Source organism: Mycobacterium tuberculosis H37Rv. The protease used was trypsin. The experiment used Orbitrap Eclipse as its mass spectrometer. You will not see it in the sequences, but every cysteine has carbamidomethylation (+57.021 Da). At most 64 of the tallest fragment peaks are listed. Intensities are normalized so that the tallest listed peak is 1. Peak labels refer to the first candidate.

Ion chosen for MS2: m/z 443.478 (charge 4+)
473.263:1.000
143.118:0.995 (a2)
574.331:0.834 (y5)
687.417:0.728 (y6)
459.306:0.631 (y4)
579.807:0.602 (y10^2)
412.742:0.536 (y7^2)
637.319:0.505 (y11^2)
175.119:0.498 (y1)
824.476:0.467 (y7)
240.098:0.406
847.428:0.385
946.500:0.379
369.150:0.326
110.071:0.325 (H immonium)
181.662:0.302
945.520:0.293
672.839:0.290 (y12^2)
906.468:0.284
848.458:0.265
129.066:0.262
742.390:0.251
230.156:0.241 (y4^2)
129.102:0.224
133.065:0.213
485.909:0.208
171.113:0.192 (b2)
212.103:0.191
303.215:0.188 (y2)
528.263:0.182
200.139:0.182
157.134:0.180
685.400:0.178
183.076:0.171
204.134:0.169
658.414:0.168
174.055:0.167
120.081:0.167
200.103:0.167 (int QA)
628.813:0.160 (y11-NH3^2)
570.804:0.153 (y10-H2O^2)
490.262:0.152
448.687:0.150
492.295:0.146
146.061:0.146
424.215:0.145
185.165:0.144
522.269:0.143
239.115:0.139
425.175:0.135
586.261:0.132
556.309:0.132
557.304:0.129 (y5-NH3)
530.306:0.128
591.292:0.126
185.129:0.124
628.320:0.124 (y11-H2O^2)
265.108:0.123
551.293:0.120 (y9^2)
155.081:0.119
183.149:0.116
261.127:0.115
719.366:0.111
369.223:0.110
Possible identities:
#1 AVQQADGSW(+3.99)HIDGVKR	90%
Formula: C75H119N25O25 | Monoisotopic mass: 1769.8809 Da | Explained intensity: 46% | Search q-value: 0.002 | Protein match: Broad-specificity linear acyl-CoA dehydrogenase FadE5 (fadE5, O53666) | Residues: 180-195 | Protein's organism: Mycobacterium tuberculosis | Precursor neutral mass: 1769.883 Da | Order not fixed by the main ion series: A1-V2, S8-W9, G13-V14